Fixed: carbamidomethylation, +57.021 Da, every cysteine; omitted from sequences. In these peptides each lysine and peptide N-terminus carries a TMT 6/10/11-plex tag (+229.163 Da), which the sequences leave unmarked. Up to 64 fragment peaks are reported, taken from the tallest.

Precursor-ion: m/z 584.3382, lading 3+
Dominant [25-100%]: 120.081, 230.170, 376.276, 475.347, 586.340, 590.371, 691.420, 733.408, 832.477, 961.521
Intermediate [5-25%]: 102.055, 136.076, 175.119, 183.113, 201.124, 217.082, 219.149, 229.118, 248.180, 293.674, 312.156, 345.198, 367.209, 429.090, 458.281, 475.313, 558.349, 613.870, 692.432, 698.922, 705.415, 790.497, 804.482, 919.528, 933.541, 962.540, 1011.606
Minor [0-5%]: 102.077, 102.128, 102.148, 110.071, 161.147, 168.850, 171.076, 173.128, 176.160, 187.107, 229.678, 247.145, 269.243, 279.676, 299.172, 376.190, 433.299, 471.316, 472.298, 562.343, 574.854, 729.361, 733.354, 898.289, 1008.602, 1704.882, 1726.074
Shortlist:
1. DLQFVEVTDVK | 0.99
Elemental formula: C74[13C]8H133N15[15N]2O24
Precursor error: +0.5 ppm
Matched intensity: 74%
Bonds covered: 10 of 10
Protein: Fibronectin (Fn1, P04937)
Protein positions: 911-921
Organism: Rattus norvegicus
Observed mass: 1749.993 Da
Explained peaks: 102.055: Imm-E; 120.081: Imm-F; 173.128: internal VT-CO; 183.113: internal VT-H2O; 201.124: internal VT; 217.082: internal TD; 219.149: internal FV-CO; 229.118: internal VE; 230.170: cleaved tag; 247.145: internal FV; 345.198: b1; 376.190: internal FVE; 376.276: y1; 458.281: b2; 475.347: y2; 558.349: a3; 586.340: b3; 590.371: y3; 691.420: y4; 705.415: a4; 733.408: b4; 804.482: a5; 832.477: b5; 919.528: y6; 961.521: b6

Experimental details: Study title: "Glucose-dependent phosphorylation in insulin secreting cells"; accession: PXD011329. Taxonomy: Rattus norvegicus. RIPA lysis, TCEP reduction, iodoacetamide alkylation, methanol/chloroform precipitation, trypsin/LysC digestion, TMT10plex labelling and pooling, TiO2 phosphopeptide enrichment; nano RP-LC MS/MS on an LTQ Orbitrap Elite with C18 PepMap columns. Sample conditions: strain: INS-1E; material: cell lysate; medium: Krebs-Ringer bicarbonate HEPES buffer; multiplexed conditions: high glucose 16.7 mM and low glucose 2.5 mM at 5, 30 and 60 min. Cleavage enzyme: trypsin. Measured on LTQ Orbitrap Elite.